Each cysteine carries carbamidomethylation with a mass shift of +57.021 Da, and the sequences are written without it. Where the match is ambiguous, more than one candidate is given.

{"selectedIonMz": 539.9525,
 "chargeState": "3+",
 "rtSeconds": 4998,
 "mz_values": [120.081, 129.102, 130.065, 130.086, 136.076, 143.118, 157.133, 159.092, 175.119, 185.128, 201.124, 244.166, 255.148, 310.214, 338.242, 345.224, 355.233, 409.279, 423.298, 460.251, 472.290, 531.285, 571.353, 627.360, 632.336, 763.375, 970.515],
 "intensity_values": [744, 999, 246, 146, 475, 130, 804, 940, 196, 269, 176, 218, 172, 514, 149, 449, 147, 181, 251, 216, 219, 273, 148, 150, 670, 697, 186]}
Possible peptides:
- KIADIWQMTADAVR | 0.90
Marked peaks: imm W (159.092); y1 (175.119); y3 (345.224); y4 (460.251); y5 (531.285); y6 (632.336); y7 (763.375)

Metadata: Organism(s): Streptococcus mutans serotype C. The protein sample was treated with trypsin for digestion. The peptides were measured on Q Exactive HF.